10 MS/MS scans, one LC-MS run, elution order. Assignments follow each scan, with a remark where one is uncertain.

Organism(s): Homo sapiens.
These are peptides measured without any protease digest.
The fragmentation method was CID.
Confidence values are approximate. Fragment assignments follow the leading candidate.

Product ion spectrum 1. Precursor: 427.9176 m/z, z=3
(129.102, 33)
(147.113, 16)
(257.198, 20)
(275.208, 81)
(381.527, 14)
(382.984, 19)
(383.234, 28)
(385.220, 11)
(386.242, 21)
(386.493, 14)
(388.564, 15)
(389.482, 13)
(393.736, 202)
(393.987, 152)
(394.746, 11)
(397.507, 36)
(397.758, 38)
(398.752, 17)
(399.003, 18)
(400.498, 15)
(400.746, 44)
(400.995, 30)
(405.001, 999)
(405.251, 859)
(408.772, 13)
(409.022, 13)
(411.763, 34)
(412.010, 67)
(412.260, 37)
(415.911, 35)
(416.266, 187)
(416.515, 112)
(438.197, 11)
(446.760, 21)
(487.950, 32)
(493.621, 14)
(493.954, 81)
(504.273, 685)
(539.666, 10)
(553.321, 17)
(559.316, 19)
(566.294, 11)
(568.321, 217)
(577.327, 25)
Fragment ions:
y1 +K 147.113
y2 +K 275.208
b9(2+) 446.760
b10(2+) +D 504.273
b11(2+) +K 568.321
y1-H2O 129.102
y2-H2O 257.198
b5-NH3 553.321
b11-H2O(2+) 559.316
int(PPGAD) 438.197
int(PPGADK) 566.294
What it could be:
- RRSAVPPGADKK (0.90)

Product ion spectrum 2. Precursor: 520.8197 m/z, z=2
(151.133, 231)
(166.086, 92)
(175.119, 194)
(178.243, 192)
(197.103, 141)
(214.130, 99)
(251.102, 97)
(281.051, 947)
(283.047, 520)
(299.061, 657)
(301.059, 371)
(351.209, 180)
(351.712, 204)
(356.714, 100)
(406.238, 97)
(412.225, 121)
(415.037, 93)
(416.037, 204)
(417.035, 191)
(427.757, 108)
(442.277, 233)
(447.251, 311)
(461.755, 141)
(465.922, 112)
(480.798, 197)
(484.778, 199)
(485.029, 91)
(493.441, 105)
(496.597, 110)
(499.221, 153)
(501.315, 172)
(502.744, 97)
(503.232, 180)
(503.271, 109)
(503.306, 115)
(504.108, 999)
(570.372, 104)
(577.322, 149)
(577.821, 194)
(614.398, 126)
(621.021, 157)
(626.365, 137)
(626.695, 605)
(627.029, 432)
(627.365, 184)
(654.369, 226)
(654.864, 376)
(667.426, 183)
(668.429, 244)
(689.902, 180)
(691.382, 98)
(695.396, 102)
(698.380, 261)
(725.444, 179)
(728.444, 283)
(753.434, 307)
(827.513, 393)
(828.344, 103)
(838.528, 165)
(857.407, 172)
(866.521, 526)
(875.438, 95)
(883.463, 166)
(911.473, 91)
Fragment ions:
y1 +R 175.119
y4 +NVL 501.315
y5 +L 614.398
y6 +N 728.444
y7 +V 827.513
b2 +GR 214.130
b6 654.369
b7 +V 753.434
b8 +L 866.521
b2-NH3 197.103
a7 725.444
a8 838.528
What it could be:
- GRVNLNVLR (0.99)

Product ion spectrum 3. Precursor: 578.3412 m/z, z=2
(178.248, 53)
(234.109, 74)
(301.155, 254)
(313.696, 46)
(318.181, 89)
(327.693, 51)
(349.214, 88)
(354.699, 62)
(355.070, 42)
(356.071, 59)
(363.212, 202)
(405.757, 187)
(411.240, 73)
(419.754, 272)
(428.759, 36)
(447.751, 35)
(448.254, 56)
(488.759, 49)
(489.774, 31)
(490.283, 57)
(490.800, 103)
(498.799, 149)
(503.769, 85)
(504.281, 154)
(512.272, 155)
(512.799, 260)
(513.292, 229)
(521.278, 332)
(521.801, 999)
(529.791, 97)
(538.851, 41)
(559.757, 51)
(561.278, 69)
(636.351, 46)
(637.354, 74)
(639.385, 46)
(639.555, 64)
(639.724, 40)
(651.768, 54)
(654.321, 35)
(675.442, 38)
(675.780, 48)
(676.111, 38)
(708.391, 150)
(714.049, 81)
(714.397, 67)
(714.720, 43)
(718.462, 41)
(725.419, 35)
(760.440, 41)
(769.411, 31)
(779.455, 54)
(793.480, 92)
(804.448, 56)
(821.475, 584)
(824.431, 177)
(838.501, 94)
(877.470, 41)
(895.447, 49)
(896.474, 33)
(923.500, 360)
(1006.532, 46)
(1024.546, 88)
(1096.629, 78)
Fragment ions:
y2 +WL 318.181
b5(2+) 327.693
b6 +A 725.419
b6(2+) 363.212
b7 +I 838.501
b7(2+) 419.754
b8(2+) +W 512.799
b5-NH3 637.354
b6-NH3 708.391
b6-NH3(2+) 354.699
b7-NH3 821.475
b7-NH3(2+) 411.240
b8-NH3(2+) 504.281
What it could be:
- RRVNQAIWL (0.99)

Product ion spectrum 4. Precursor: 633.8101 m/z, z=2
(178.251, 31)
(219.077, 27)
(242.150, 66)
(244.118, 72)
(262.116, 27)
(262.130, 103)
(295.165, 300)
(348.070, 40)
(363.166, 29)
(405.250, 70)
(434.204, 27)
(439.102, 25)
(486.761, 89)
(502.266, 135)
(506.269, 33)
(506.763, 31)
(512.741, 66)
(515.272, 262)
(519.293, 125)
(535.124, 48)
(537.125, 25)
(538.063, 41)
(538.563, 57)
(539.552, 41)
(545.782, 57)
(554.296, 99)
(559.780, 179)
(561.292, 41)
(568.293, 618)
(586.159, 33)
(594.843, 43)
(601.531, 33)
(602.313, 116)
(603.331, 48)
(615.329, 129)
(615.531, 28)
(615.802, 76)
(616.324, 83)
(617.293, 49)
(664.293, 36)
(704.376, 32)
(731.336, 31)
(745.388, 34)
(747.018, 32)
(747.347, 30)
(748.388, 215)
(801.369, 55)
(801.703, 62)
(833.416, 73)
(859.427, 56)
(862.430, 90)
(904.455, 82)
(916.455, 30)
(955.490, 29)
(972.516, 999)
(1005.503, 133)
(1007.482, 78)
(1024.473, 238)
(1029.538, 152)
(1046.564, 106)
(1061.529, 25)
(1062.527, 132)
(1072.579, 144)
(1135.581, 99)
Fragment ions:
y2 +GW 262.116
y3 +T 363.166
y4 +A 434.204
y6 +TE 664.293
b5 603.331
b6 +T 704.376
b7 +E 833.416
b8 +A 904.455
b9 +T 1005.503
b10 +G 1062.527
What it could be:
- RELGFTEATGW (0.90)
Probable second peptide in the scan: KLYNPENIYL, charge 2, m/z 633.84; its peaks: y2 295.165, b3 405.250, b4 519.293, b6 745.388, y6 748.388, b7 859.427, y7 862.430, b8 972.516, b9 1135.581

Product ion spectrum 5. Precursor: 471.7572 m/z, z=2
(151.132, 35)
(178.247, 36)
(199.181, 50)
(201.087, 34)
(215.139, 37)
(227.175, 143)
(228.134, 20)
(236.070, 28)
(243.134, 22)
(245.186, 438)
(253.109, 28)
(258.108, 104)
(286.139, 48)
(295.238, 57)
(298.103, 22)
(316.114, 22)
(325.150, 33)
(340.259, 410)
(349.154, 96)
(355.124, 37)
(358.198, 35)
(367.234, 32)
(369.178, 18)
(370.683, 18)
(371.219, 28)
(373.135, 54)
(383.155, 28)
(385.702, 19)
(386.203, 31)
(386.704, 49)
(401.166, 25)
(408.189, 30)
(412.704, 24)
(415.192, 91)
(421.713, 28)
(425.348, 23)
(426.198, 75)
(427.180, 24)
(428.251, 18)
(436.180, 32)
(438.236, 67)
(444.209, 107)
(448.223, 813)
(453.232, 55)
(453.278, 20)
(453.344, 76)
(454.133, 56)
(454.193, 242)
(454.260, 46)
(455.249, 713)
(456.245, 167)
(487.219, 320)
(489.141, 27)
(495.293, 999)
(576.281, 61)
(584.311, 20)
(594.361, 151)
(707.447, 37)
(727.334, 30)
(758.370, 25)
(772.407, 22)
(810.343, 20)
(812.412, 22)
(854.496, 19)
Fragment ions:
y2 +NC 236.070
y3 +I 349.154
y4 +V 448.223
y6 +GA 576.281
y8 +PV 772.407
b4 367.234
b6 +GA 495.293
b7 +V 594.361
b8 +I 707.447
int(VGA) 228.134
What it could be:
- GLPVGAVINC (0.99)

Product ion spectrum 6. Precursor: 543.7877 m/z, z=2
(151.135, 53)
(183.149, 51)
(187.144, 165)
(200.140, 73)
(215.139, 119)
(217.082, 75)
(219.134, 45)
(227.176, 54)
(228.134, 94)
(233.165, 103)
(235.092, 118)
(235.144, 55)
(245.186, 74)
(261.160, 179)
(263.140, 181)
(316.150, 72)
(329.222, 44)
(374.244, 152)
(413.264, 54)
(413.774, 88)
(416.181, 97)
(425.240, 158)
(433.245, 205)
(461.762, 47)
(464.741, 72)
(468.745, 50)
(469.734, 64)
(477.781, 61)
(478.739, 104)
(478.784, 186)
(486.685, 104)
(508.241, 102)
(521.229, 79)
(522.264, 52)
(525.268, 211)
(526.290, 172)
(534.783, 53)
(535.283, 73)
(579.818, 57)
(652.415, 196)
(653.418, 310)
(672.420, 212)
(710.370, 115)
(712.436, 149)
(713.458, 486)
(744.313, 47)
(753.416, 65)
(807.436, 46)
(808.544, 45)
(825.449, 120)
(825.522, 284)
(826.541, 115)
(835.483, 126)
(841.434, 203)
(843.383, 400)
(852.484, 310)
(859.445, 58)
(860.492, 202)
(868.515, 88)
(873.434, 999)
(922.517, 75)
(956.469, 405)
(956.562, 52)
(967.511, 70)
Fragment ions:
y2 +DT 235.092
y8 859.445
b2 +NL 228.134
b7 753.416
b8 +V 852.484
b9 +D 967.511
y2-H2O 217.082
y3-H2O 316.150
y5-H2O 526.290
y8-H2O 841.434
b5-H2O 525.268
a2 200.140
precursor-H2O(2+) 534.783
What it could be:
- NLDSLPLVDT (0.90)
Probable second peptide in the scan: VRFLGVYSF, charge 2, m/z 544.30; its peaks: y3 416.181, b6 672.420, b7 835.483, b8 922.517

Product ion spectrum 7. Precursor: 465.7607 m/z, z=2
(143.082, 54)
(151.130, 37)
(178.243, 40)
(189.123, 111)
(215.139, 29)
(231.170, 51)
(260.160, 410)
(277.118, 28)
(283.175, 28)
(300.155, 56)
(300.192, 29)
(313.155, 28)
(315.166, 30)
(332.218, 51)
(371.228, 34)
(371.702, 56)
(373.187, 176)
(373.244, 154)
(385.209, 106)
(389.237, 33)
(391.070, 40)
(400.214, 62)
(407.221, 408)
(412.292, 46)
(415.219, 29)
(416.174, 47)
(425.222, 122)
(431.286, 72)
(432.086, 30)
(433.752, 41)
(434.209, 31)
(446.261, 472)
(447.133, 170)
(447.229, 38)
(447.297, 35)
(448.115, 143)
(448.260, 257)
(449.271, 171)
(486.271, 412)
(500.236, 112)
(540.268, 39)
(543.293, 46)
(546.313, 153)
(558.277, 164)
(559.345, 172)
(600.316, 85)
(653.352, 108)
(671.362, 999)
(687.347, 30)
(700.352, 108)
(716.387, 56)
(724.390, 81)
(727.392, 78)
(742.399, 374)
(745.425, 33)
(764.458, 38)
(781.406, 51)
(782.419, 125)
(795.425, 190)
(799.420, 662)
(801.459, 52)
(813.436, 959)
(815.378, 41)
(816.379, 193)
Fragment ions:
y2 +VI 231.170
y4 +SL 431.286
y5 +D 546.313
b4 385.209
b5 +D 500.236
b7 +SL 700.352
b8 +V 799.420
y7-H2O 742.399
b8-H2O 781.406
What it could be:
- GLDVDSLVI (0.80)
- VIDGDSLLV (0.10)
Probable second peptide in the scan: TLDDLIAAV, charge 2, m/z 465.76; its peaks: y2 189.123, b2 215.139, y3 260.160, y4 373.244, b5 558.277, b6 671.362, y7 716.387, b8 813.436

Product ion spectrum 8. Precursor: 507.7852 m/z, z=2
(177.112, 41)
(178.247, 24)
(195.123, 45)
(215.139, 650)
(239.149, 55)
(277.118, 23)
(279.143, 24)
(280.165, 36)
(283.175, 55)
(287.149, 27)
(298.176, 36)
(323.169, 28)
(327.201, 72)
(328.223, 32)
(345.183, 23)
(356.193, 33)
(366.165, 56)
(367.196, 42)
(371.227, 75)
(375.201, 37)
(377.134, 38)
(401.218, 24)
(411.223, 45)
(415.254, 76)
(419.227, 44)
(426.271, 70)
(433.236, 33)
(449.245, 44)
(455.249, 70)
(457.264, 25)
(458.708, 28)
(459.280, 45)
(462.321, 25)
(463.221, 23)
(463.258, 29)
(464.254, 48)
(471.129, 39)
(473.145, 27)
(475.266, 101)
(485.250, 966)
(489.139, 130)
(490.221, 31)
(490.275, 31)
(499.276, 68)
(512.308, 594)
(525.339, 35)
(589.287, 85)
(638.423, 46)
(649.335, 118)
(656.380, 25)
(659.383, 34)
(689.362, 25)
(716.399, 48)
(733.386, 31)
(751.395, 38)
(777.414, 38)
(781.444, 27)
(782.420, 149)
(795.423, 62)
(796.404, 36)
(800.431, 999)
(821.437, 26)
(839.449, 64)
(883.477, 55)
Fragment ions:
y2 +PV 215.139
y3 +I 328.223
y4 +S 415.254
y5 +P 512.308
y7 +GF 716.399
b5 356.193
b9 800.431
b6-H2O 485.250
b9-H2O 782.420
precursor-NH3(2+) 499.276
int(PSI-H2O) 280.165
int(PSI) 298.176
What it could be:
- GLGAGFPSIPV (0.99)

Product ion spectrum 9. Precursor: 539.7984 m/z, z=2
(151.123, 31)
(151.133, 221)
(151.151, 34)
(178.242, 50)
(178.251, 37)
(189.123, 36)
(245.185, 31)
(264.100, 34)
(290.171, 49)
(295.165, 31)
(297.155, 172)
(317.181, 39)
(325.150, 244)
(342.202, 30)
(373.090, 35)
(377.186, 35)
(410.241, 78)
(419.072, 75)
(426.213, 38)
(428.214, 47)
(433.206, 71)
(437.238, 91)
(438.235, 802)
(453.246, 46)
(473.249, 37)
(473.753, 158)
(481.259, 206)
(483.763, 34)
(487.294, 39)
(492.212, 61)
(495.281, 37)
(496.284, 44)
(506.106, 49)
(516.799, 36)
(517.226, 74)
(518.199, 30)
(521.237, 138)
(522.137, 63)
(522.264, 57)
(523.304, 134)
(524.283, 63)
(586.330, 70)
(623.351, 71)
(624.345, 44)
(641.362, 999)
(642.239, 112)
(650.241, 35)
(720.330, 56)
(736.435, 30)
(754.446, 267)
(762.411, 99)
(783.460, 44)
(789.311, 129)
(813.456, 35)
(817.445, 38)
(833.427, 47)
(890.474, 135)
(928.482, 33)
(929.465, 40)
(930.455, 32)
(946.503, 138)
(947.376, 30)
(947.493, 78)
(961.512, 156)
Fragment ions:
y2 +AV 189.123
y3 +Q 317.181
y6 +PNI 641.362
y7 +L 754.446
b4 325.150
b5 +L 438.235
b8 +PNI 762.411
b9 +Q 890.474
b10 +A 961.512
a4 297.155
a5 410.241
int(PNIQ) 453.246
int(PNIQA) 524.283
What it could be:
- [Gln->pyro-Glu]-QGGVLPNIQAV (0.99)

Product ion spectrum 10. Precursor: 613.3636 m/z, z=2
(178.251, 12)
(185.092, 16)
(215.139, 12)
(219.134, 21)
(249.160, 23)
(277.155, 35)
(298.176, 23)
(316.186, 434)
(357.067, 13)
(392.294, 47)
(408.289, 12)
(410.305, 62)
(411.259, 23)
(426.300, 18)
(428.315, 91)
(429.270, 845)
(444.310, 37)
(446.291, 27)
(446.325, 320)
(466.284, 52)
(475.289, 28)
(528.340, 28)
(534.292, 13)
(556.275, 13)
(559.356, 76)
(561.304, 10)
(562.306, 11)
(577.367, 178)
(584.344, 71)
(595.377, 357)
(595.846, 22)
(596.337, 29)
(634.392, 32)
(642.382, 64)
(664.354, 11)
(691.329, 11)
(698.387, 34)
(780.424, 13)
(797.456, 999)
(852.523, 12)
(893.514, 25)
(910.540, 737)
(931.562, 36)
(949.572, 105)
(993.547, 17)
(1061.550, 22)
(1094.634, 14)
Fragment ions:
y2 +SL 219.134
y3 +P 316.186
y4 +L 429.270
y5 +V 528.340
y6 +N 642.382
y8 +PI 852.523
y9 +P 949.572
b2 +IY 277.155
b5 +PPI 584.344
b6 +N 698.387
b7 +V 797.456
b8 +L 910.540
b10 +PS 1094.634
y3-H2O 298.176
y4-H2O 411.259
y9-H2O 931.562
b7-NH3 780.424
b8-NH3 893.514
a2 249.160
int(PS) 185.092
int(PPINVL) 634.392
What it could be:
- IYPPINVLPSL (0.99)